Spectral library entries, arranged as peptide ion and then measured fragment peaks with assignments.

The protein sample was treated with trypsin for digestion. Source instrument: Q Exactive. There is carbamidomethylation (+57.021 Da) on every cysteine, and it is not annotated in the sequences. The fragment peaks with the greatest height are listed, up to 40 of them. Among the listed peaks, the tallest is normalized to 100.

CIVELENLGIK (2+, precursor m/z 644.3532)
102.055 16 imm. E
147.113 34 y1
197.129 14
209.247 11
215.139 9
225.121 11
226.083 10
229.099 37
229.119 52 internal VE
266.336 10
317.218 41 y3
356.164 61
361.774 10
430.299 31 y4
544.343 14 y5
673.384 42 y6
786.475 100 y7
915.509 58 y8
916.500 18
1160.943 15
1227.373 18
Confidence: very high, 99%

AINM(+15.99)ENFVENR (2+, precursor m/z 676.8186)
112.064 2
112.074 20
120.081 10 imm. F
129.103 57
157.135 100 a2
170.093 11
175.119 43 y1
181.061 49
185.128 25 b2
187.109 13
198.088 16
251.068 20
251.593 10
262.085 47 internal NM(+15.99)
272.137 11 y2-NH3
274.202 10
277.088 13 internal M(+15.99)E
289.162 87 y2
299.172 21 b3
327.131 14
418.204 77 y3
517.271 54 y4
664.341 58 y5
778.385 96 y6
889.421 22 y7-H2O
907.423 67 y7
1022.940 17
1104.493 48
1168.485 20
Confidence: very high, 99%